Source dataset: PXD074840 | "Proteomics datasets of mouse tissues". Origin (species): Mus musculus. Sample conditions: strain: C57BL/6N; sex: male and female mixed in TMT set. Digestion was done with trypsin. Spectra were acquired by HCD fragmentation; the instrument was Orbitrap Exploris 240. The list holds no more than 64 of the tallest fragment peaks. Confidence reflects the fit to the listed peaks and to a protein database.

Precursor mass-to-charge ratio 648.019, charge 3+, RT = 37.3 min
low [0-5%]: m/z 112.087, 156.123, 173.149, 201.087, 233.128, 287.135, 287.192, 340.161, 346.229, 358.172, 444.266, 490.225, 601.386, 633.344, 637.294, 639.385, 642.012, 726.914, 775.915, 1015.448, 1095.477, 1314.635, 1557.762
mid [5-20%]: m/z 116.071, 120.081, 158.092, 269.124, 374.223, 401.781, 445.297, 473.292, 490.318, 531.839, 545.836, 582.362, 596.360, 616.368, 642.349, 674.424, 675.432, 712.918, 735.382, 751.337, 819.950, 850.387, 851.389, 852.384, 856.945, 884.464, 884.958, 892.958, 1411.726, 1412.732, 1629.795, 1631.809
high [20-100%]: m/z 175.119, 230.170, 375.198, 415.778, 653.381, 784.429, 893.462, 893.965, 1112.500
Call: (tmt)-GSVK(tmt)PYTNFDAER (99%)
Modified residues: a TMT 6/10/11-plex tag on the N-terminus and a TMT 6/10/11-plex tag on K4 | Molecular formula: C81[13C]8H138N20[15N]2O26 | Calculated mass: 1941.0362 Da | Cleavages seen: 12 of 12 | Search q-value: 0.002 | Measured neutral mass: 1941.035 Da
Assignments: 112.087 R-NH3 immonium | 120.081 F immonium | 158.092 y1-NH3 | 175.119 y1 | 201.087 int(AE) | 230.170 tag ion | 287.135 y2-NH3 | 287.192 b1 | 346.229 a2 | 358.172 y3-NH3 | 374.223 b2 | 375.198 y3 | 415.778 b4^2 | 445.297 a3 | 473.292 b3 | 490.225 y4 | 545.836 b6^2 | 596.360 b7^2 | 637.294 y5 | 642.012 prec-H2O^3 | 642.349 prec-NH3^3 | 653.381 b8^2 | 726.914 b9^2 | 735.382 y10^2 | 751.337 y6 | 775.915 b10-NH3^2 | 784.429 b10^2 | 819.950 b11^2 | 852.384 y7 | 884.464 b12^2 | 884.958 b12^2 M+1 | 1015.448 y8 | 1095.477 y9-NH3 | 1112.500 y9